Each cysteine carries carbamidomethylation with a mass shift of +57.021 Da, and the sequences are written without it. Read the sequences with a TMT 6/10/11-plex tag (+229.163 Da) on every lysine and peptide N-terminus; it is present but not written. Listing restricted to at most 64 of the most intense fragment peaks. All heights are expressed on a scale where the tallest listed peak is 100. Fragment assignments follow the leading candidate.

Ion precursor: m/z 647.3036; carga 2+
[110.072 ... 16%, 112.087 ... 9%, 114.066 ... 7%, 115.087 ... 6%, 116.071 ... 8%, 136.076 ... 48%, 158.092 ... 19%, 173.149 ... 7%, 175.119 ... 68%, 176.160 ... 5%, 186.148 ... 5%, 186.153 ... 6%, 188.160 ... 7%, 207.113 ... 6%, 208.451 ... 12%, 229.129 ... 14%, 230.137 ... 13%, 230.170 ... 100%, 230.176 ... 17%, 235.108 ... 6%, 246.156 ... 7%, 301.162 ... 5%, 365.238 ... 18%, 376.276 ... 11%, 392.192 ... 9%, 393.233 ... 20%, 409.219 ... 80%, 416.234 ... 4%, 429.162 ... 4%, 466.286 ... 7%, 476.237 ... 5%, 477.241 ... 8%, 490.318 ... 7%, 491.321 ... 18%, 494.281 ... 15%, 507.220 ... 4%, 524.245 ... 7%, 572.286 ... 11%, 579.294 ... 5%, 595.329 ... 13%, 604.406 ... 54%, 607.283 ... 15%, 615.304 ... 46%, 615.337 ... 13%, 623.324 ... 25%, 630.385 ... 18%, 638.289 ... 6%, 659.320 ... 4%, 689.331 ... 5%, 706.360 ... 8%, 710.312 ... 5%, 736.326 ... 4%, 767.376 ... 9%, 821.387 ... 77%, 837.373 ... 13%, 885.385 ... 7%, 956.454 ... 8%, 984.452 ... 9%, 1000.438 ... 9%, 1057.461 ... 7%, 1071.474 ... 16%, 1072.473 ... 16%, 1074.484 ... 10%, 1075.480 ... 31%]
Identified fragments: {"y1": 175.119, "y2": 246.156, "y3": 409.219, "y4": 524.245, "b1": 393.233, "b2": 494.281, "b3": 623.324, "b5": 885.385, "y1-NH3": 158.092, "y2-NH3": 229.129, "y3-NH3": 392.192, "y4-NH3": 507.220, "y5-CH4SO": 607.283, "y6-CH4SO": 736.326, "y7-CH4SO": 837.373, "b4-CH4SO": 706.360, "b5-CH4SO": 821.387, "b6-CH4SO": 984.452, "a1": 365.238, "a2": 466.286, "a3": 595.329, "precursor-CH4SO++": 615.304, "Imm-R-NH3": 112.087, "Imm-Y": 136.076, "tag ion": 230.170}
Leading candidate: YTEM[Oxidation]DYAR (confident)
Modifications: oxidation on M4
Error: +1.3 ppm
Bonds covered: 7 of 7
Source protein: mRNA turnover protein 4 homolog (MRTO4, Q9UKD2)
Residues: 119-126
Organism: Homo sapiens

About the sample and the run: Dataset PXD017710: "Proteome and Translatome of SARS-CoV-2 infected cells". The biological material was derived from Homo sapiens. Experimental condition: run type: fraction series; material: cells; fraction: 2. Digestion enzyme: trypsin. Note that the data were acquired on Q Exactive HF with HCD fragmentation.